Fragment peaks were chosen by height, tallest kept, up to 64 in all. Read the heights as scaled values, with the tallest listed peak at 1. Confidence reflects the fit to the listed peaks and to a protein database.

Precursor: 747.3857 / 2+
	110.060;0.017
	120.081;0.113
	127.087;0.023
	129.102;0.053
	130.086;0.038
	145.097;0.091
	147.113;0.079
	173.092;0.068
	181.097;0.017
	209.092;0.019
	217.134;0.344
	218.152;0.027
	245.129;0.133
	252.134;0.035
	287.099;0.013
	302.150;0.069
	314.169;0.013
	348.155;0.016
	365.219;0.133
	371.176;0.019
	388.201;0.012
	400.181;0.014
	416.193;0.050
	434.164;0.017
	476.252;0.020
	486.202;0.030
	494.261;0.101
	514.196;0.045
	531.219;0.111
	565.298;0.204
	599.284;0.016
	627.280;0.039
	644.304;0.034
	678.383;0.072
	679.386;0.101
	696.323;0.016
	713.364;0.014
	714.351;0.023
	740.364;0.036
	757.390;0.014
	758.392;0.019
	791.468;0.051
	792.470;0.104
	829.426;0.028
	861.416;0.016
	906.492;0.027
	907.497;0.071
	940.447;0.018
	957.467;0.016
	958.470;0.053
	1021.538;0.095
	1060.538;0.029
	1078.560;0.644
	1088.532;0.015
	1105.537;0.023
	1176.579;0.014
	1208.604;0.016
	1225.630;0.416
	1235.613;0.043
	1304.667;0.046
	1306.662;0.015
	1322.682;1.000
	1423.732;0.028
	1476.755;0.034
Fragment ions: imm(F) 120.081, y1-H2O+ 129.102, y1-NH3+ 130.086, a2+ 145.097, y1+ 147.113, b2+ 173.092, y2+ 218.152, b3-H2O+ 252.134, int GND 287.099, int PFG 302.150, int LAE 314.169, int AEF 348.155, y3+ 365.219, int GNDL 400.181, int PFGN 416.193, int FGND 434.164, y4-H2O+ 476.252, y4+ 494.261, int PFGND 531.219, y5+ 565.298, int PFGNDL 644.304, y6+ 678.383, y7+ 791.468, y8+ 906.492, y10-NH3+ 1060.538
Top hit: ATPFGNDLLAEFAK - 99%
PTMs: none | Molecular formula: C69H104N16O21 | Calculated mass: 1492.7562 Da | Explained intensity: 29% | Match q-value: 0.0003 | Observed mass: 1492.757 Da | Order not fixed by the main ion series: A1-T2, P3-N6

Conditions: The sample is from Flavobacterium johnsoniae. Conditions of this sample: strain: CJ1827 (streptomycin-resistant derivative of ATCC 17061); material: cell lysate; medium: Casitone Yeast Extract (CYE); extract: anti-GFP co-immunoprecipitation after DSSO cross-linking. The enzyme used for digestion was trypsin. These spectra were measured on Q Exactive Plus. Peaks come from MaxQuant's processed lists, in which most multiply charged fragments are given as 1+.